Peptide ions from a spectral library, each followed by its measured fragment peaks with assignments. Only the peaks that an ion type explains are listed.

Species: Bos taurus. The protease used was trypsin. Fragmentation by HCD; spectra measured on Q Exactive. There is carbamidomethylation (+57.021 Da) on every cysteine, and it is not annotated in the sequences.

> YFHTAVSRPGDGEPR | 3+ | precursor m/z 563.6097
175.119/305 y1 | 255.147/95 y2-NH3 | 272.171/1000 y2 | 283.144/275 a2 | 448.197/212 b3 | 458.233/243 y4 | 460.232/674 y13+++ | 570.790/424 y11++
621.315/945 y12++ | 680.843/97 y13-H2O++ | 689.844/452 y13++ | 970.470/160 y9
Conf.: confident

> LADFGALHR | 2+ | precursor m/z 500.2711
157.133/554 a2 | 175.118/688 y1 | 185.128/504 b2 | 300.153/269 b3 | 350.698/228 y6++ | 408.212/206 y7++ | 553.319/697 y5 | 700.385/611 y6
815.412/1000 y7 | 886.455/375 y8
Conf.: confident

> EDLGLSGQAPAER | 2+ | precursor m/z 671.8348
175.118/106 y1 | 227.065/93 b2-H2O | 245.075/223 b2 | 340.150/144 b3-H2O | 397.170/185 b4-H2O | 415.181/103 b4 | 472.252/334 y4 | 543.291/223 y5
654.310/70 b7-H2O | 728.367/441 y7 | 815.400/1000 y8 | 928.480/164 y9 | 985.507/475 y10 | 1213.611/137 y12
Conf.: confident

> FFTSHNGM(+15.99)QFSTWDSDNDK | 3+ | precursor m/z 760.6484
147.113/190 y1 | 159.091/183 W immonium | 267.149/711 a2 | 295.144/279 b2 | 376.181/195 y3 | 524.718/161 b9-H2O++ | 533.726/186 b9++ | 578.244/516 y5
693.265/541 y6 | 879.347/583 y7 | 938.386/211 b8 | 980.394/522 y8 | 993.402/188 y17++ | 1066.444/315 b9 | 1067.431/1000 y9 | 1214.499/168 y10
Conf.: confident

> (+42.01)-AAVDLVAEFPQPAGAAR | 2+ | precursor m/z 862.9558
175.119/128 y1 | 185.093/162 b2 | 284.160/263 b3 | 286.139/205 internal AVD | 399.185/693 b4 | 512.273/858 b5 | 542.304/260 y6 | 611.339/569 b6
682.386/265 b7 | 767.415/1000 y8 | 914.481/600 y9 | 1043.532/381 y10 | 1114.563/669 y11 | 1213.636/250 y12
Conf.: confident

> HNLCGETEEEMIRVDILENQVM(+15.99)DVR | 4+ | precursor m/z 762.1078
175.119/210 y1 | 243.109/153 internal NQ | 243.135/105 internal LE | 252.109/238 b2 | 274.187/815 y2 | 371.202/112 y3-H2O | 389.213/169 y3 | 439.216/83 y7++
472.255/171 y4-CH4SO | 525.227/154 b4 | 536.250/767 y4 | 571.321/188 y5-CH4SO | 635.319/764 y5 | 711.282/211 b6 | 746.348/123 y6-NH3 | 794.324/91 b7-H2O
800.346/87 b13++ | 800.853/106 b13++ iso1 | 812.330/123 b7 | 860.398/100 y7-NH3 | 877.419/336 y7 | 907.398/996 b15++ | 941.382/124 b8 | 954.938/102 b16-H2O++
963.941/1000 b16++ | 988.489/90 y16++ | 1020.482/594 b17++ | 1085.004/370 b18++ | 1142.021/103 b19++ | 1199.470/93 b10 | 1206.052/95 b20++ | 1206.554/157 b20++ iso1
Conf.: confident